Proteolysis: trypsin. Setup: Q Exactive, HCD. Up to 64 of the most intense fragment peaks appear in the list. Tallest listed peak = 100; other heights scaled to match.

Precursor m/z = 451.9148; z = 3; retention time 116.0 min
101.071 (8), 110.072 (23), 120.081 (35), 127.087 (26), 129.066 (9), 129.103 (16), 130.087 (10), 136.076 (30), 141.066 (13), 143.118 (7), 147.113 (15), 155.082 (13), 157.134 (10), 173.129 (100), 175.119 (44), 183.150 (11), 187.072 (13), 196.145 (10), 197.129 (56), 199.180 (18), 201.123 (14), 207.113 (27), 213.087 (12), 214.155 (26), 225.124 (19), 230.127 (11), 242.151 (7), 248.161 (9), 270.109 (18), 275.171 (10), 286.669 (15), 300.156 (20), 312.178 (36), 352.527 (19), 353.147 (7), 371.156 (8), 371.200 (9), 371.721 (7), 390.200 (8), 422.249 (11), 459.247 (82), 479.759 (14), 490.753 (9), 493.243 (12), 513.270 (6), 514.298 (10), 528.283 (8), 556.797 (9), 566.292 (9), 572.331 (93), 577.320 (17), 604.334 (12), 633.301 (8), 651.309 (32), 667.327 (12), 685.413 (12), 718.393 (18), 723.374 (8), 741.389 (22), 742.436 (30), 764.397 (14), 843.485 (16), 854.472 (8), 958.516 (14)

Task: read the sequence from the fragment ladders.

The neutral mass is 1352.723 Da for the 3+ precursor at m/z 451.9148.

Start at 19.018 (water plus a proton) and follow the y series from the C-terminus:
y1 175.119: +156.101 = R
y2 312.178: +137.059 = H
y3 459.247: +147.069 = F
y4 572.331: +113.084 = L/I
y5 685.413: +113.082 = L/I
y6 742.436: +57.023 = G
y7 843.485: +101.049 = T
y8 958.516: +115.031 = D
Gap from the last y ion to MH+: 395.21 = a stretch of undetermined residues

Partial sequence: <gap 395.21>DTGLLFHR. L is written for L/I.

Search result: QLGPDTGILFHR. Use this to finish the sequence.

395.21 = QLGP (calculated 395.217)
The peptide's calculated mass is 1352.720 Da.

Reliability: 99%
Assigned peaks: 101.071 (a1), 110.072 (imm. H), 120.081 (imm. F), 127.087 (GP-CO internal), 155.082 (GP internal), 175.119 (y1), 213.087 (PD internal), 214.155 (a2), 225.124 (b2-NH3), 230.127 (y3++), 242.151 (b2), 270.109 (GPD internal), 286.669 (y4++), 312.178 (y2), 352.527 (y9+++), 371.156 (GPDT internal), 371.721 (y6++), 422.249 (y7++), 459.247 (y3), 479.759 (y8++), 493.243 (b5-H2O), 528.283 (y9++), 556.797 (y10++), 572.331 (y4), 604.334 (y11-H2O++), 651.309 (b7-H2O), 685.413 (y5), 742.436 (y6), 764.397 (b8-H2O), 843.485 (y7), 958.516 (y8)